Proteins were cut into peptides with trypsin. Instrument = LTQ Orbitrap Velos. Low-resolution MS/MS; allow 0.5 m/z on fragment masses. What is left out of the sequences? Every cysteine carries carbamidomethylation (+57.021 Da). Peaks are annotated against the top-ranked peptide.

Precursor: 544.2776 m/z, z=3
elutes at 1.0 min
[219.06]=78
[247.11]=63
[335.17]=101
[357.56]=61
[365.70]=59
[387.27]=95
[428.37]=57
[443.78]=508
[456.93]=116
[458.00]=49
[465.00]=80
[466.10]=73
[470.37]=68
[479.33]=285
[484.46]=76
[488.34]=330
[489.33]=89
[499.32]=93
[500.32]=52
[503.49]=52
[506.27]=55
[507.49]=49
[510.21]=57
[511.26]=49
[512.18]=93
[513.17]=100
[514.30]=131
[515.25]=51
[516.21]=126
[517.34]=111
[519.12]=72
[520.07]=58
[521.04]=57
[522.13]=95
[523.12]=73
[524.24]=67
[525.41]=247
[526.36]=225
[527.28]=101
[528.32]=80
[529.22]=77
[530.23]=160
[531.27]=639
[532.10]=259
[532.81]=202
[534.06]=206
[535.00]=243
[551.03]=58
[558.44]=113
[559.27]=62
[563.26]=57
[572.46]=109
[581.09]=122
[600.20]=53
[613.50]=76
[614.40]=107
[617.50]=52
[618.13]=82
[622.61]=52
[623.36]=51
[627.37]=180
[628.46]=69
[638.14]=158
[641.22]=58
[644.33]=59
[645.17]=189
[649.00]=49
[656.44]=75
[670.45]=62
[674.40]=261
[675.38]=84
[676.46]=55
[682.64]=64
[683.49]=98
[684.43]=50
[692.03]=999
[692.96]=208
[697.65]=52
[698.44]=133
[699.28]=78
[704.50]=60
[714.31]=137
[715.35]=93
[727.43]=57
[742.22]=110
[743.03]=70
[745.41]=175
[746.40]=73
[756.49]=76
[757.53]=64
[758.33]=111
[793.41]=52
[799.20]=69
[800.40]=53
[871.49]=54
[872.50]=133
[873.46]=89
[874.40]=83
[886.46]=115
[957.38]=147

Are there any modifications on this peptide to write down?
Yes, the peptide bears cyclisation to pyroglutamate on the N-terminus.

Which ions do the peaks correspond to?
* 387.27 = y3
* 488.34 = y4
* 674.40 = y5
* 745.41 = y6
* 692.03 = y11++
* 514.30 = b4
* 627.37 = b5
* 758.33 = b6
* 886.46 = b7
* 443.78 = b7++
* 957.38 = b8
* 479.33 = b8++
* 572.46 = b9++
* 656.44 = y5-H2O
* 489.33 = y4 13C
* 515.25 = b4 13C
* 628.46 = b5 13C
* 675.38 = y5 13C
* 746.40 = y6 13C

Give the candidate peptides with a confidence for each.
(-17.03)-QHQHLMQAWTIVR
Match confidence: confident

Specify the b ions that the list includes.
b4, b5, b6, b7, b8 and b9.

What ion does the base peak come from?
The peak at m/z 692.03 is assigned to y11++, which represents the last 11 residues (QHLMQAWTIVR), charge 2+.

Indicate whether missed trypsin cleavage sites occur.
No site was missed.

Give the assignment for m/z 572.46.
m/z 572.46 represents b9++, namely the first 9 residues (QHQHLMQAW), charge 2+.